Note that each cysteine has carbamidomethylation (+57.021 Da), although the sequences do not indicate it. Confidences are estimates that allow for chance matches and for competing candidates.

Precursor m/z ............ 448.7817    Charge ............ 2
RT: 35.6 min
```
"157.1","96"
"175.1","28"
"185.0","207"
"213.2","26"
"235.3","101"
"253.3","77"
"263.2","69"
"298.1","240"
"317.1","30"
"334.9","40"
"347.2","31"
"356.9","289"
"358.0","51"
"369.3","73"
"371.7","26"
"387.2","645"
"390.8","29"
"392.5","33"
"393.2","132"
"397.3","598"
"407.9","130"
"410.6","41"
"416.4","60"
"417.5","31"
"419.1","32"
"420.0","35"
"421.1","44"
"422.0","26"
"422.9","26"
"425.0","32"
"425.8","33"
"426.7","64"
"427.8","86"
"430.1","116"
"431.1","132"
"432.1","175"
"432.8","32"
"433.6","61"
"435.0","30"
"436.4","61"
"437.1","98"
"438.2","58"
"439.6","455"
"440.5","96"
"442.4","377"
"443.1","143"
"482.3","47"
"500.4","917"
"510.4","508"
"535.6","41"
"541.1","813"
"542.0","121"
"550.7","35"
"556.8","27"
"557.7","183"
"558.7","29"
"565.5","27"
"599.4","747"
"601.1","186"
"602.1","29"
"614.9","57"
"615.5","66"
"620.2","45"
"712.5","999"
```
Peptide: AILVLPDR
Chance of being right: 95%
Alternative assignments: n/a
Mods: none
Error: -0.3 ppm
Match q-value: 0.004
Measured neutral mass: 895.549 Da
Matched peaks:
712.5,y6
500.4,y4
599.4,y5
387.2,y3
397.3,b4
510.4,b5
439.6,precursor-18^2
356.9,y6^2
298.1,b3
185.0,b2
157.1,a2 or y1-18
175.1,y1

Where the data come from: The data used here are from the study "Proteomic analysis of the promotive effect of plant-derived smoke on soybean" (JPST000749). Sample details: organism: Glycine max (soybean). Enzymatic digestion was performed using trypsin. Acquisition was done on LTQ Orbitrap. MS2 resolution: low (0.5 m/z tolerance).